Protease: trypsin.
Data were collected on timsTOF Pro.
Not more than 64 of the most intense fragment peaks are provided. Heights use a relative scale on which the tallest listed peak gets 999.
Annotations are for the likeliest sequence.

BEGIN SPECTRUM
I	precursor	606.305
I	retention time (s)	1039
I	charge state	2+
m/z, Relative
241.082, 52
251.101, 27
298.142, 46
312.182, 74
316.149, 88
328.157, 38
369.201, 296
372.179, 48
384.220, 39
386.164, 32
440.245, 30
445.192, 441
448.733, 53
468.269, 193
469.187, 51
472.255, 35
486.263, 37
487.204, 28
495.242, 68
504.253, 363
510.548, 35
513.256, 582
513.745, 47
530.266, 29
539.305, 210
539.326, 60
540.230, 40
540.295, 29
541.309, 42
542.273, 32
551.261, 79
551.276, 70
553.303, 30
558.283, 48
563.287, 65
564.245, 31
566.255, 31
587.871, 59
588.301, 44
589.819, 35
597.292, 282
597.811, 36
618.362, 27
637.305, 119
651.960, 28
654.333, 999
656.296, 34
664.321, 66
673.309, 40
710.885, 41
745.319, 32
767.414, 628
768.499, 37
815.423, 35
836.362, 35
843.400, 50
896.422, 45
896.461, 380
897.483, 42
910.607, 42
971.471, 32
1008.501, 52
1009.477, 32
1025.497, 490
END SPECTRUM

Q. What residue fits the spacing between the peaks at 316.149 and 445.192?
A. The interval measures 129.043 and matches glutamate (E), residue mass 129.043.

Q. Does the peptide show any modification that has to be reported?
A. Yes: deamidation on N6.

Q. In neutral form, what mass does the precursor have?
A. 1210.595 Da [(m/z − 1.00728) × 2].

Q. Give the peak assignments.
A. b3-H2O 298.142; y2 312.182; b3 316.149; y3 369.201; b4 445.192; y8²⁺ 448.733; y4 468.269; y5 539.305; b5 558.283; precursor-H2O²⁺ 597.292; y6-NH3 637.305; y6 654.333; b6 673.309; y7 767.414; b8 843.400; y8 896.461

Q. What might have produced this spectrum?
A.
1) SLDEIN[Deamidated]AVGHR: 99%

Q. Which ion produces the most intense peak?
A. Assignment for m/z 654.333: y6, i.e. the last 6 residues (NAVGHR), charge 1+.

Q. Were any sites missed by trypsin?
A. None were missed.

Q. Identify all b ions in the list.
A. b3, b4, b5, b6 and b8.